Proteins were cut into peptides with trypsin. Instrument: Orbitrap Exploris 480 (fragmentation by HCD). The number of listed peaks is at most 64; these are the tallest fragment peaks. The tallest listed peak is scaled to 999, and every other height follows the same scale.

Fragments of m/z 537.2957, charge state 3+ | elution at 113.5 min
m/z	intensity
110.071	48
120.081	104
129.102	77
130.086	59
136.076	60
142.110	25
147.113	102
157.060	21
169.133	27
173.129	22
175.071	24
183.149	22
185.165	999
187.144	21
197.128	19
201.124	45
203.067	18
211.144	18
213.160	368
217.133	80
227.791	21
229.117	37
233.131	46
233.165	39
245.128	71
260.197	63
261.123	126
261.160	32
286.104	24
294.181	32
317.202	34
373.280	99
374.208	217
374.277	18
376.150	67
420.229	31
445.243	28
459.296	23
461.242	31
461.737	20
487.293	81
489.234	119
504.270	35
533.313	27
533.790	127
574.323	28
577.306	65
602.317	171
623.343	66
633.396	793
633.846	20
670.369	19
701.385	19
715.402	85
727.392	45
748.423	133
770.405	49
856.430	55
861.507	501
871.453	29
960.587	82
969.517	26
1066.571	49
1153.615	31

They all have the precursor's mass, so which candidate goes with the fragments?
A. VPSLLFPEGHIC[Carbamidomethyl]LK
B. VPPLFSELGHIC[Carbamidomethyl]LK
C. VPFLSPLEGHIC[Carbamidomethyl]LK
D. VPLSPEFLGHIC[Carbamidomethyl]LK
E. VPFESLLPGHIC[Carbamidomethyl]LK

VPFLSPLEGHIC[Carbamidomethyl]LK, labeled C. How many b and y ions does each candidate match? 8 for A, 11 for B, 14 for C, 9 for D and 8 for E.

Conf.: 0.99
Assignments:
533.790,y9^2
120.081,Imm-F
147.113,y1
129.102,y1-18
577.306,y10^2
260.197,y2
130.086,y1-17
856.430,y7
1066.571,y9
110.071,Imm-H
727.392,y6
420.229,y3
1153.615,y10
533.313,y4
169.133,a2
969.517,y8
633.846,y11^2
670.369,y5
197.128,b2